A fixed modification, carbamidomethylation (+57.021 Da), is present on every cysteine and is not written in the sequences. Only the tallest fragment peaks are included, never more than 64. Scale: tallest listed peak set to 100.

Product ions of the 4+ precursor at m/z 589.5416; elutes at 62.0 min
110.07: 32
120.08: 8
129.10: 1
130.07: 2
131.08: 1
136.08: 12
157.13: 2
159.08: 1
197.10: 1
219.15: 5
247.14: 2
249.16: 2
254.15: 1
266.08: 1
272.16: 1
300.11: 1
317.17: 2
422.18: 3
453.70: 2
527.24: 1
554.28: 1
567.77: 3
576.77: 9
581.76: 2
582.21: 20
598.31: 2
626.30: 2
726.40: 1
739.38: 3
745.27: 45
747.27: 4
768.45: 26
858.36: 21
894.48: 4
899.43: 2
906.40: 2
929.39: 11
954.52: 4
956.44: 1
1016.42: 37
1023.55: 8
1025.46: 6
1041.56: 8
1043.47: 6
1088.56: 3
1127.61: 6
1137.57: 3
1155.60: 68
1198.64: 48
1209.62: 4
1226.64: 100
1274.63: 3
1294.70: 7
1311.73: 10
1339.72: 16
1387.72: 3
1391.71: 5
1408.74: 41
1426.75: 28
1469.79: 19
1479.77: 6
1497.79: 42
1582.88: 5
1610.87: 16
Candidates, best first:
- RRGILGDWSNAISALYCRCS | secure, 99%
PTMs: only the fixed ones | Elemental formula: C99H159N33O30S2 | Monoisotopic mass: 2354.1372 Da | Error: +0.0 ppm | Intensity explained: 82% | Bonds covered: 12 of 19 | Species: Homo sapiens | Measured neutral mass: 2354.137 Da | Stretches of unproven order: R1-D7, C19-S20
Fragment annotation: {"266.08": "y2", "422.18": "y3", "582.21": "y4", "745.27": "y5", "858.36": "y6", "929.39": "y7", "1016.42": "y8", "768.45": "b7", "954.52": "b8", "1041.56": "b9", "1155.60": "b10", "1226.64": "b11", "1339.72": "b12", "1426.75": "b13", "1497.79": "b14", "1610.87": "b15", "1023.55": "b9-H2O", "1209.62": "b11-NH3", "1408.74": "b13-H2O", "1479.77": "b14-H2O", "1127.61": "a10", "1198.64": "a11", "1311.73": "a12", "1469.79": "a14", "1582.88": "a15", "131.08": "int(SA-CO)", "159.08": "int(SA)", "254.15": "int(AIS-H2O)", "272.16": "int(AIS)", "136.08": "imm Y"}

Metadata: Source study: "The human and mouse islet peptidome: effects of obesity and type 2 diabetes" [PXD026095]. Species listed for the study: Homo sapiens and Mus musculus. The peptides were not produced by a protease digestion step. Instrument used: Q Exactive.